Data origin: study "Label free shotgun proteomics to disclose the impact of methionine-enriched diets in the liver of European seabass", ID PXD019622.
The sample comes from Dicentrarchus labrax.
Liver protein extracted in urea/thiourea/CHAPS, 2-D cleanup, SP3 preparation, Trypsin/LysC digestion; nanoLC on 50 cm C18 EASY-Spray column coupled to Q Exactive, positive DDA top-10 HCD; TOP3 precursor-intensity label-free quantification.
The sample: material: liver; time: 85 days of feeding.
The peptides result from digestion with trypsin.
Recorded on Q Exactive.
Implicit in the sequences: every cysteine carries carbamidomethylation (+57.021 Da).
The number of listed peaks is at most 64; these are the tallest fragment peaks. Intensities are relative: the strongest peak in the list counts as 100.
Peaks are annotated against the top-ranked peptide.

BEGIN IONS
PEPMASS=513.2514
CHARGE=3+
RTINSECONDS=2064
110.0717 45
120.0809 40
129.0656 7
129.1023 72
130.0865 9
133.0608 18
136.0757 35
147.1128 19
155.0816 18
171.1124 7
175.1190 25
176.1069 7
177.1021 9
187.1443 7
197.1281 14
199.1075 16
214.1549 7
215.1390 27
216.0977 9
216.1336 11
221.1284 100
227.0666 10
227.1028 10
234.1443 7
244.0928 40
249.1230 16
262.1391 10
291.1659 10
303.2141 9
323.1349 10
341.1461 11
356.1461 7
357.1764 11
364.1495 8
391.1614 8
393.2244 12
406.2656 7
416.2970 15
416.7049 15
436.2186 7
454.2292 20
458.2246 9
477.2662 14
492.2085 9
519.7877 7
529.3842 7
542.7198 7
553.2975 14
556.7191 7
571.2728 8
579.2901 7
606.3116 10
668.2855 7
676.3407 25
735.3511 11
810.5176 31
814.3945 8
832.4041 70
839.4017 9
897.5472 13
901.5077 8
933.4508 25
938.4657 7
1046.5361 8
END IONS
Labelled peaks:
imm(F): 120.08
y1-H2O+: 129.10
y1-NH3+: 130.09
y1+: 147.11
a2+: 221.13
b2+: 249.12
y2+: 262.14
int. PEE: 356.15
int. DQL: 357.18
b3+: 364.15
int. FDQ: 391.16
y7++: 416.70
y8-H2O++: 458.22
y4+: 477.27
b4+: 492.21
int. PEESK: 571.27
y10-NH3++: 579.29
y5+: 606.31
y6+: 735.35
y7-H2O+: 814.39
y7+: 832.40
y8+: 933.45
y9+: 1046.54
Best hit: TFDQLTPEESKDK (99%)
Error: +1.0 ppm | Matched intensity: 46% | Cleavages seen: 10 of 12 | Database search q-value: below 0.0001 | Observed mass: 1536.732 Da | Residues the ladder does not order: T1-F2, S10-K11